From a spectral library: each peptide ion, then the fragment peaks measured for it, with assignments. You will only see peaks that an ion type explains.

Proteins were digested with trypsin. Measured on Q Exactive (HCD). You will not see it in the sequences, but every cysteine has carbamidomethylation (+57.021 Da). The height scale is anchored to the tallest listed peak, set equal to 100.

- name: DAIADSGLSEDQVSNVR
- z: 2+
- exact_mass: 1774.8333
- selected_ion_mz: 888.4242
#peak_mz	height	ion
1476.691	43.3	y14
1405.648	43.0	y13
1290.626	47.4	y12
1203.589	48.2	y11
1146.565	28.0	y10
1033.491	100.0	y9
946.452	29.8	y8
817.414	27.2	y7
702.391	54.0	y6
630.273	6.3	b7
574.335	15.7	y5
475.263	36.2	y4
458.228	6.7	y4-NH3
388.229	10.5	y3
371.194	10.6	b4
331.126	7.5	internal ADSG
300.155	59.8	b3
274.187	11.8	y2
274.103	5.6	internal ADS
272.160	12.7	a3
217.081	5.8	internal SE
187.071	27.9	b2
185.128	9.1	internal AI
175.119	25.0	y1
159.076	14.1	a2
157.134	5.3	internal AI-CO
Chance of being right: 99%

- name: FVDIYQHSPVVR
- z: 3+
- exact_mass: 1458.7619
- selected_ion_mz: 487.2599
#peak_mz	height	ion
985.520	6.5	y8
822.455	9.9	y7
805.433	3.5	y7-NH3
804.445	1.7	y7-H2O
694.398	23.0	y6
676.386	3.1	y6-H2O
607.318	1.8	y10++
557.340	19.1	y5
549.807	1.2	y9++
539.328	1.3	y5-H2O
493.263	2.9	y8++
470.308	14.1	y4
453.284	2.2	y4-NH3
429.186	1.5	internal YQH
403.223	3.2	y7-NH3++
402.727	3.5	y7-H2O++
392.183	1.9	internal DIY
362.170	2.0	b3
347.703	4.7	y6++
338.697	3.4	y6-H2O++
328.187	1.7	internal VDI
292.129	5.2	internal YQ
284.160	1.3	internal SPV
257.160	1.7	y2-NH3
247.144	3.8	b2
229.118	6.8	internal DI
225.098	3.6	internal HS
219.149	30.6	a2
215.103	1.6	internal VD
201.123	17.0	internal DI-CO
197.128	1.5	internal PV
187.108	1.5	internal VD-CO
175.119	10.7	y1
136.076	25.7	Imm-Y
120.081	100.0	Imm-F
110.072	11.0	Imm-H
101.071	3.3	Imm-Q
Chance of being right: 99%

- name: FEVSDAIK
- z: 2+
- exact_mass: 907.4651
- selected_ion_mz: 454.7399
#peak_mz	height	ion
761.403	4.2	y7
743.391	1.7	y7-H2O
632.360	12.2	y6
533.292	7.8	y5
446.260	2.1	y4
387.186	2.7	internal SDAI
373.171	10.5	internal VSDA
331.234	5.6	y3
302.134	6.6	internal VSD
284.123	1.7	internal VSD-H2O
277.118	12.1	b2
274.103	11.2	internal SDA
260.196	6.2	y2
249.123	30.2	a2
229.118	1.1	internal EV
203.066	1.9	internal SD
201.123	1.7	internal EV-CO
187.071	1.1	internal DA
185.128	1.3	internal AI
157.133	2.6	internal AI-CO
147.113	9.9	y1
130.086	4.7	y1-NH3
129.102	8.2	y1-H2O
120.081	100.0	Imm-F
102.055	6.5	Imm-E
86.097	20.6	Imm-L/I
84.081	5.3	Imm-K-NH3
84.045	2.3	Imm-E-H2O
72.081	11.2	Imm-V
Chance of being right: 99%